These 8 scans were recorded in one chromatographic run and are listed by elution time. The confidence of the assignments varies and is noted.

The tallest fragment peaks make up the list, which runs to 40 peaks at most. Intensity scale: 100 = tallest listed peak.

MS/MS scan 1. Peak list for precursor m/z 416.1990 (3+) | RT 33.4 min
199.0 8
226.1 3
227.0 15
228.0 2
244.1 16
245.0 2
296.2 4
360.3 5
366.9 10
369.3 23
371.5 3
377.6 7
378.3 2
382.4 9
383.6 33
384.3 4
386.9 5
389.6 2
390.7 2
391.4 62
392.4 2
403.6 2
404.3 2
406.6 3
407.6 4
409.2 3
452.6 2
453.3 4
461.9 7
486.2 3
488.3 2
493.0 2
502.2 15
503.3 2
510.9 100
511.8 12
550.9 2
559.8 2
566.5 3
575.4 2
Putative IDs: {"PEPSRST(+79.97)PAPK": "tentative", "PEPS(+79.97)RSTPAPK": "doubtful", "PEPSRS(+79.97)TPAPK": "doubtful"}
The fragments leave the site open.
Source protein: H2B.U histone 2 (H2bu2, Q9D2U9)
Fragment matches (best match): 199.0 [a2]; 226.1 [y2-H2O]; 227.0 [b2]; 244.1 [y2]; 296.2 [a3]; 369.3 [b7-H3PO4²⁺]; 383.6 [parent-H3PO4³⁺]; 461.9 [y9-H3PO4²⁺]; 510.9 [y9²⁺]

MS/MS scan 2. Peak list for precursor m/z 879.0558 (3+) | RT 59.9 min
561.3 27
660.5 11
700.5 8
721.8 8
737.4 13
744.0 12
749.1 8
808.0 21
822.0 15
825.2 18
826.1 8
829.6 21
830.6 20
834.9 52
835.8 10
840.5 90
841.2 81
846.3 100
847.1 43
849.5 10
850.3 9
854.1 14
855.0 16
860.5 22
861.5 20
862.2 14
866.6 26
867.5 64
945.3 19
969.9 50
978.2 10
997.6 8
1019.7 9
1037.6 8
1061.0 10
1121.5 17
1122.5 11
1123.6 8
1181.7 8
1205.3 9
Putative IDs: {"QSLGES(+79.97)PRTLS(+79.97)PTPSAEGYQDVR": "tentative", "QSLGES(+79.97)PRTLSPT(+79.97)PSAEGYQDVR": "doubtful", "QS(+79.97)LGESPRTLS(+79.97)PTPSAEGYQDVR": "doubtful", "QSLGESPRTLS(+79.97)PT(+79.97)PSAEGYQDVR": "doubtful"}
The fragments leave the site open.
Fragment matches (best match): 561.3 [y10²⁺]; 660.5 [y12²⁺]; 737.4 [y6]; 744.0 [y13²⁺]; 749.1 [b13-H2O²⁺]; 846.3 [parent-H3PO4³⁺]; 866.6 [y7]; 1061.0 [y18²⁺]; 1121.5 [y10]; 1122.5 [y10 iso1]; 1181.7 [b21²⁺]

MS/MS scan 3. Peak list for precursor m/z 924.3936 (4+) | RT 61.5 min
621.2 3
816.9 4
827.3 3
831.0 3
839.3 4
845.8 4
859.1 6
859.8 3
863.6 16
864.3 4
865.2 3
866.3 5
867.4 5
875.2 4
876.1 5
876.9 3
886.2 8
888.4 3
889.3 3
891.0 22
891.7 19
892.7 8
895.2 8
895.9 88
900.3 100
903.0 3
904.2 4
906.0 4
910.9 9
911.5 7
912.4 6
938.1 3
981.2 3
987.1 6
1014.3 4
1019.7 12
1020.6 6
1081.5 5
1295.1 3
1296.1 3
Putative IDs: {"EDAHADPEIQPMKEDDGTFGEYS(+79.97)DAEDHKPLK": "tentative", "EDAHADPEIQPMKEDDGT(+79.97)FGEYSDAEDHKPLK": "doubtful"}
The fragments leave the site open.
Source protein: Neuronal cell adhesion molecule (Nrcam, Q810U4)
Fragment matches (best match): 863.6 [y22³⁺]; 888.4 [y16-H3PO4²⁺]; 900.3 [parent-H3PO4⁴⁺]; 1019.7 [y26³⁺]; 1295.1 [y22²⁺]

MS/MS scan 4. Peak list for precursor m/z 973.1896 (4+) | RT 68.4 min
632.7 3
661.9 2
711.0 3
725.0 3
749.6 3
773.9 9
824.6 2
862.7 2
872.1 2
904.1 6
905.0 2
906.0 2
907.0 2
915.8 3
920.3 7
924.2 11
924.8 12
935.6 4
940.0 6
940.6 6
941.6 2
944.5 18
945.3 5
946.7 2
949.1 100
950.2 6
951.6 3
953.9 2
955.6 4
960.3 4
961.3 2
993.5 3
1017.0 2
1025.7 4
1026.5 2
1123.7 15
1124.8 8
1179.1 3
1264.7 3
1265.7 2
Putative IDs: {"TEDERIT(+79.97)NHEDGS(+79.97)PVNEPNETTPLTEPEKLPLK": "tentative", "T(+79.97)EDERITNHEDGS(+79.97)PVNEPNETTPLTEPEKLPLK": "tentative"}
The fragments leave the site open.
Source protein: Neural cell adhesion molecule 2 (Ncam2, O35136)
Fragment matches (best match): 661.9 [b11-H3PO4²⁺]; 773.9 [b13-H3PO4²⁺]; 824.6 [y7]; 872.1 [b15-H3PO4²⁺]; 904.1 [y16²⁺]; 935.6 [y8-H2O]; 949.1 [parent-H3PO4⁴⁺]; 993.5 [b17-H3PO4²⁺]; 1025.7 [y18²⁺]; 1123.7 [y20²⁺]

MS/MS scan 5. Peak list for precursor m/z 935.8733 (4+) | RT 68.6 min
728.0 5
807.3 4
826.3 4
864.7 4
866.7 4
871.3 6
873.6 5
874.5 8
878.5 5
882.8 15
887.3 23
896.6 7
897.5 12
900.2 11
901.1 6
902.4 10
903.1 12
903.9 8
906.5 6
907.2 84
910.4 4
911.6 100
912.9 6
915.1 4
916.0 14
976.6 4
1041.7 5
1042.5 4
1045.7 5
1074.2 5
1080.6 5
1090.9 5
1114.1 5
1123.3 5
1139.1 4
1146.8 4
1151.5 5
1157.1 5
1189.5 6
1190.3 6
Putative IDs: {"S(+79.97)SHQDATDPEALWGVHQTEADSTS(+79.97)EGPEDEAQR": "doubtful", "S(+79.97)SHQDATDPEALWGVHQTEADS(+79.97)TSEGPEDEAQR": "doubtful", "SSHQDATDPEALWGVHQTEADS(+79.97)TS(+79.97)EGPEDEAQR": "doubtful", "SS(+79.97)HQDATDPEALWGVHQTEADSTS(+79.97)EGPEDEAQR": "doubtful"}
The fragments leave the site open.
Fragment matches (best match): 807.3 [b7]; 826.3 [y7-H2O]; 897.5 [b16-H2O²⁺]; 906.5 [b16²⁺]; 911.6 [parent-H3PO4⁴⁺]

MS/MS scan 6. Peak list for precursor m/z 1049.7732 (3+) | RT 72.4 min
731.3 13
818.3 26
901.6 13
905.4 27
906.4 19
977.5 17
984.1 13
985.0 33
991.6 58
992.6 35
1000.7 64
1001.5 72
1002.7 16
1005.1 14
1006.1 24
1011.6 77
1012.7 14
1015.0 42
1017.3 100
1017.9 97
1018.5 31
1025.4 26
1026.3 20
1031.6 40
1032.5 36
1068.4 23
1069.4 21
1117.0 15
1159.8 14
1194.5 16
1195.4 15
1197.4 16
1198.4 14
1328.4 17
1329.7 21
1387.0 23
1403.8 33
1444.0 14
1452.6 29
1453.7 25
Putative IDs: {"LEETEVRS(+79.97)VASNQS(+79.97)EMEYSSLQDMPK": "doubtful", "LEET(+79.97)EVRSVASNQS(+79.97)EMEYSSLQDMPK": "doubtful", "LEETEVRS(+79.97)VAS(+79.97)NQSEMEYSSLQDMPK": "doubtful", "LEET(+79.97)EVRSVAS(+79.97)NQSEMEYSSLQDMPK": "doubtful"}
The fragments leave the site open.
Fragment matches (best match): 731.3 [y6]; 818.3 [y7]; 905.4 [y8]; 906.4 [y8 iso1]; 977.5 [y16²⁺]; 991.6 [b17-H3PO4²⁺]; 1017.3 [parent-H3PO4³⁺]; 1025.4 [b9-H3PO4]; 1026.3 [b9-H3PO4 iso1]; 1031.6 [b17-H2O²⁺]; 1068.4 [y9]; 1159.8 [b20-H3PO4²⁺]; 1194.5 [b10]; 1195.4 [b10 iso1]; 1197.4 [y10]; 1198.4 [y10 iso1]; 1328.4 [y11]; 1329.7 [b22²⁺]; 1387.0 [b23²⁺]; 1403.8 [b24-H3PO4²⁺]; 1452.6 [b24²⁺]

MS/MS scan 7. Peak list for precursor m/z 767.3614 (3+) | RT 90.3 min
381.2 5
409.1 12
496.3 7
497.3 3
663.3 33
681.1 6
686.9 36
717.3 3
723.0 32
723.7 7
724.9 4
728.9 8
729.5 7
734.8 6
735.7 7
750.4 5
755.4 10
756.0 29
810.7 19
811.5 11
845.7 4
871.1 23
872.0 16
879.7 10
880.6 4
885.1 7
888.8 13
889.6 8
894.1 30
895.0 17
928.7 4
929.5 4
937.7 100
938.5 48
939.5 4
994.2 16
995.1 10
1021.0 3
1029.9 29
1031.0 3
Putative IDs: {"ELALSS(+79.97)PEDLTQDFEELKR": "fairly confident"}
Mods: phosphorylation on S6
Elemental formula: C96H155N24O39P
Monoisotopic mass: 2299.0621 Da
Precursor error: +0.1 ppm
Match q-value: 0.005
Source protein: Microtubule-associated protein 1A (Map1a, Q9QYR6)
Stretches of unproven order: E1-L2, S5-S6, P7-R19
Fragment matches: 409.1 [b4-H2O]; 496.3 [b5-H2O]; 663.3 [y16³⁺ or b6-H2O]; 686.9 [y17³⁺]; 810.7 [y13²⁺]; 888.8 [y15-H3PO4²⁺]; 894.1 [y14²⁺ or b16-H3PO4²⁺]; 937.7 [y15²⁺]; 994.2 [y16²⁺]; 1029.9 [y17²⁺]

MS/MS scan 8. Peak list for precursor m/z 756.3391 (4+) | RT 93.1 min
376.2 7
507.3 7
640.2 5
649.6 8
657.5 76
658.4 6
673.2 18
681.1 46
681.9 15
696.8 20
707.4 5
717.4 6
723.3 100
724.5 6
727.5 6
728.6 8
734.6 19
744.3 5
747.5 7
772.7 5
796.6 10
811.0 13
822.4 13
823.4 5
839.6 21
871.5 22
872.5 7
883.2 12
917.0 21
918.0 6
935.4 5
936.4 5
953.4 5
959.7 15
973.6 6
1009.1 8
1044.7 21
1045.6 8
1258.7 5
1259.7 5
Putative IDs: {"KSEPSS(+79.97)PDHGSSAIEQDLAALDAEMTQK": "doubtful", "KSEPSSPDHGSS(+79.97)AIEQDLAALDAEMTQK": "doubtful", "KSEPS(+79.97)SPDHGSSAIEQDLAALDAEMTQK": "doubtful", "KS(+79.97)EPSSPDHGSSAIEQDLAALDAEMTQK": "doubtful"}
The fragments leave the site open.
Fragment matches (best match): 376.2 [y3]; 507.3 [y4]; 649.6 [b18³⁺]; 673.2 [b19³⁺]; 696.8 [b20³⁺]; 707.4 [y6]; 717.4 [y13²⁺]; 734.6 [b21³⁺]; 744.3 [y21³⁺]; 796.6 [b23³⁺]; 822.4 [y7]; 823.4 [y7 iso1]; 839.6 [b24³⁺]; 883.2 [b25³⁺]; 917.0 [b17²⁺ or b26³⁺]; 935.4 [y8]; 973.6 [b18²⁺]; 1009.1 [b19²⁺]; 1044.7 [b20²⁺]; 1258.7 [b24²⁺]

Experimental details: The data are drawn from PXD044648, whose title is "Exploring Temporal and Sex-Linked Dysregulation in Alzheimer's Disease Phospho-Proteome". The sample is from Mus musculus. Hippocampus lysed in 2% SDS with protease/phosphatase inhibitors, FASP digestion with LysC/trypsin, C18 desalting, TiO2 phosphopeptide enrichment; 300 ng injected, randomized; NanoAcquity UPLC with Orbitrap Elite LC-MS/MS. Experimental condition: material: hippocampus; time: 9 months of age; extract: TiO2-enriched phosphopeptides. Proteins were digested with trypsin. Instrument used: LTQ Orbitrap Elite. Fragmentation used: CID. Fragments were measured at unit resolution, so match them within 0.5 m/z.